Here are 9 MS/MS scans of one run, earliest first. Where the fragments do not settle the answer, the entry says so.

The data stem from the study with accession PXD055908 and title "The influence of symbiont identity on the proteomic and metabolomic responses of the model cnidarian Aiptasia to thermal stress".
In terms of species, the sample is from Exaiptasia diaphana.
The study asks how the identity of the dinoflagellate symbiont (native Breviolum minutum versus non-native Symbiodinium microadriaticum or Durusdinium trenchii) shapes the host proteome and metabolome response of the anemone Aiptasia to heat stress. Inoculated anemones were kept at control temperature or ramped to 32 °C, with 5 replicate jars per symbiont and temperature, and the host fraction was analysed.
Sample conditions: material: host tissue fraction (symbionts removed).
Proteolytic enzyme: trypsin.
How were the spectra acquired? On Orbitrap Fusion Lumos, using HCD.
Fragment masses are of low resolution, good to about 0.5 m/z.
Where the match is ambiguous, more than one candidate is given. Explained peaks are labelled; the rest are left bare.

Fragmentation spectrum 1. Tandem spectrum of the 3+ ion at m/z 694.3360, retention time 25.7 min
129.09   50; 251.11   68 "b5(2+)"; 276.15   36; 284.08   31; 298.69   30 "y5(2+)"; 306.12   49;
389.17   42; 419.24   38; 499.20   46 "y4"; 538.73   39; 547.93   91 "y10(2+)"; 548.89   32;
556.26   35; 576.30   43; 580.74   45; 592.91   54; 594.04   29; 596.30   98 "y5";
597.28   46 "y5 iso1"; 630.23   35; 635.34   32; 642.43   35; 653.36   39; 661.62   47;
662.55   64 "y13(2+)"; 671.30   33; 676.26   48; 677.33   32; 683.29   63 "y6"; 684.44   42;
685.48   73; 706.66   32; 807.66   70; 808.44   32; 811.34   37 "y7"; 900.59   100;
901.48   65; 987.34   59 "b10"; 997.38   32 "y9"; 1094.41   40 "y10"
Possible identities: {"KEGEGAE[+57.0215]AASPGEQSPPVQR": 0.25, "KE[+57.0215]GEGAEAASPGEQSPPVQR": 0.20, "KEGE[+57.0215]GAEAASPGEQSPPVQR": 0.20}
Localization is not certain.

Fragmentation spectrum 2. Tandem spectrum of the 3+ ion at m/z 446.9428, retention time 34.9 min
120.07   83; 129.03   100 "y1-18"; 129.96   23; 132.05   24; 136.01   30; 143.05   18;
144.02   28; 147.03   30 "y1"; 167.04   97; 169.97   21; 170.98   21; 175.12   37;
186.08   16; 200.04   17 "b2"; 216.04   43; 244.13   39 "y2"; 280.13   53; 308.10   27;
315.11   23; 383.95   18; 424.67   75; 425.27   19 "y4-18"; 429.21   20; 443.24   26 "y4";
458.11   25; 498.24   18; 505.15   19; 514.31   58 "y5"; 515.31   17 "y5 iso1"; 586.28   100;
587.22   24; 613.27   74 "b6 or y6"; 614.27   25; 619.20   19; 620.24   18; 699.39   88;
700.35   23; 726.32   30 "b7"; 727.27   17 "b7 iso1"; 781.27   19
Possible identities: {"KAD[+57.0215]LAGLVAAKPK": 0.30, "[+57.0215]-KADLAGLVAAKPK": 0.10}
Localization is not certain.

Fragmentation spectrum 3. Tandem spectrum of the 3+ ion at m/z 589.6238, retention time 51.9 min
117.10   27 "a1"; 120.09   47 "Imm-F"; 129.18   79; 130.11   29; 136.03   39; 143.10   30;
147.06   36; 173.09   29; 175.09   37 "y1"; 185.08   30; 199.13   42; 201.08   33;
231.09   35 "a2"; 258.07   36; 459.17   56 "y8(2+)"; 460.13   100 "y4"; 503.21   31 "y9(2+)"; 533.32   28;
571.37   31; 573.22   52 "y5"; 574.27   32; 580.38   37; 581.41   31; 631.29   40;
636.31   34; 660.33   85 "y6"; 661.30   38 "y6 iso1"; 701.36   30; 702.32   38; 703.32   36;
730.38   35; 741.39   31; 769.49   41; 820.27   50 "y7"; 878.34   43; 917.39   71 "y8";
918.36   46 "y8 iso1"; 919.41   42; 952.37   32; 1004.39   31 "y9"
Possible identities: {"[+57.0215]-SNNDKFSPC[+57.0215]SLTAIR": 0.45, "SNND[+57.0215]KFSPC[+57.0215]SLTAIR": 0.20}
Localization is not certain.

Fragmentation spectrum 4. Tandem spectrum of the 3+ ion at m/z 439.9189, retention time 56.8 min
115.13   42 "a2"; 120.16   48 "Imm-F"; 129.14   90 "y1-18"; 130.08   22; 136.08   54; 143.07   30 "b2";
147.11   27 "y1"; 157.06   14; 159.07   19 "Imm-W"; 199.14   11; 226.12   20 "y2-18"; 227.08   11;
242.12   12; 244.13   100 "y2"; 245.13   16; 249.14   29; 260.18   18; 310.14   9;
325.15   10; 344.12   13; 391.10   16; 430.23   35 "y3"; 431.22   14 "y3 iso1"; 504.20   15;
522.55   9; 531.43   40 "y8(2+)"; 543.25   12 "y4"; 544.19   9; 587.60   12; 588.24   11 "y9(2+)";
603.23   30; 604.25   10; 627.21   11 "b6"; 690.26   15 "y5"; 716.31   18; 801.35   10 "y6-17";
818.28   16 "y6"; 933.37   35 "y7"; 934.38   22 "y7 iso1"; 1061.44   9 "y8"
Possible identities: {"AALKDQFLWPK isolated at M+1": 0.99}

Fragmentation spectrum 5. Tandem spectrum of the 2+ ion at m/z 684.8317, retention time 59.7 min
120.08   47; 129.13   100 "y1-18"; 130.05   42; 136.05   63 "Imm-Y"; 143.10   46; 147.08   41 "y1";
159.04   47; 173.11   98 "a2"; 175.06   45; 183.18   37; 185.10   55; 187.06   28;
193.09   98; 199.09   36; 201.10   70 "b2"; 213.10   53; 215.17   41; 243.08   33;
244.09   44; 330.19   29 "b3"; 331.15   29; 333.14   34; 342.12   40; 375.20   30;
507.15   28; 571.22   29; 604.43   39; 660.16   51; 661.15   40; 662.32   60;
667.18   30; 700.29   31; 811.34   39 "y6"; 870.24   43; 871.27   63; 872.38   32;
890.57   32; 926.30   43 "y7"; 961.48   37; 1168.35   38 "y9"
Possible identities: {"TVELDTYLD[+57.0215]DK": 0.55, "TVELDTYLDD[+57.0215]K": 0.15}
Localization is not certain.

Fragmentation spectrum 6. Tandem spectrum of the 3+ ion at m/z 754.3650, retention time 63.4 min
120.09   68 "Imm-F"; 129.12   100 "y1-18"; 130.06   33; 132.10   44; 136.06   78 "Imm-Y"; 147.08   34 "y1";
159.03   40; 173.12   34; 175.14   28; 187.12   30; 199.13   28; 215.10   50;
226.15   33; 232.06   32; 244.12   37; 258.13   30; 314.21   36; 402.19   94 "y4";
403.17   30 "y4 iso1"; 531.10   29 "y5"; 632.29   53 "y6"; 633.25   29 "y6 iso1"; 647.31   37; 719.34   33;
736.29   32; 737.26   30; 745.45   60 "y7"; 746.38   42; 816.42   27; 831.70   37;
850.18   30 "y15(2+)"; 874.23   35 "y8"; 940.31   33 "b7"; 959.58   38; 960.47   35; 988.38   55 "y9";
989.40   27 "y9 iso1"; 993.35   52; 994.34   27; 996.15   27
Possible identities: {"[+57.0215]-FKDNSYQFSVNEITEPGTK": 0.35, "FKD[+57.0215]NSYQFSVNEITEPGTK": 0.20}
Localization is not certain.

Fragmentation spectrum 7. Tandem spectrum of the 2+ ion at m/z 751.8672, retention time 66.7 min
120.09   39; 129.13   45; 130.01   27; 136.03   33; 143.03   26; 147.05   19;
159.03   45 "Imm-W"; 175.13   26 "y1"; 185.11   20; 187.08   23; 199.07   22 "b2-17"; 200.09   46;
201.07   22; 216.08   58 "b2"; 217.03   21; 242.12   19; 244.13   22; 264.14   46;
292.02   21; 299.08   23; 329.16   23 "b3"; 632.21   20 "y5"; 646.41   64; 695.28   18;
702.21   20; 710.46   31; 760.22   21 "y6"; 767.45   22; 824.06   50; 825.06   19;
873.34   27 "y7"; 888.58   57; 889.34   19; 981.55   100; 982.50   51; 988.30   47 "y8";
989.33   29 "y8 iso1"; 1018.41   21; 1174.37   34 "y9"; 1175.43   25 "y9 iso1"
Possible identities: {"SQLWDLQD[+57.0215]DVAR": 0.40, "SQLWDLQDD[+57.0215]VAR": 0.35}
Localization is not certain.

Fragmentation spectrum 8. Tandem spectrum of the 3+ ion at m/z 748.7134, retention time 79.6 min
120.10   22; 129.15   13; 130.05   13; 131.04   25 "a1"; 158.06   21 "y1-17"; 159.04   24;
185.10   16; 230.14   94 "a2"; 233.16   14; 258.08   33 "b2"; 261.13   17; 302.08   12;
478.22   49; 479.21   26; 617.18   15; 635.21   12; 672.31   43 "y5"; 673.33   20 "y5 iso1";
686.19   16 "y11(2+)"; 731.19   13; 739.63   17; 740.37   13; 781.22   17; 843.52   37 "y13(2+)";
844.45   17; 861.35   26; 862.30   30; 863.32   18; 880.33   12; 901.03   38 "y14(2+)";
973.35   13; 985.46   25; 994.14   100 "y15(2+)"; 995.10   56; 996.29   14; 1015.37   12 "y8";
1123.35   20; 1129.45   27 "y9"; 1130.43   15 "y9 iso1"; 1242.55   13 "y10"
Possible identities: {"[+57.0215]-TVWDWEQLNTNKPIWTR": 0.65}

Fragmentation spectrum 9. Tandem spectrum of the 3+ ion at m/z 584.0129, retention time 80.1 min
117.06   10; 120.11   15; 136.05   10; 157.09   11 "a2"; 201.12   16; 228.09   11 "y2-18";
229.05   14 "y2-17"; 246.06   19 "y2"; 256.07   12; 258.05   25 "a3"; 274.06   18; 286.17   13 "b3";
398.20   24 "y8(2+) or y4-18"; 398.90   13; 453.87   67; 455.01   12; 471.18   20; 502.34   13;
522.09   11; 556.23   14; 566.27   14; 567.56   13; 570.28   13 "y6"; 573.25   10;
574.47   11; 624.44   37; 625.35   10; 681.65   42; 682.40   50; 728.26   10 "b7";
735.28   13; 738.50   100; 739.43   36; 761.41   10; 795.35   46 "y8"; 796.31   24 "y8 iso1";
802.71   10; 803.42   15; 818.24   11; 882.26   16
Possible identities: {"ALTLAEEILPQGPVAVK isolated at M+1": 0.90}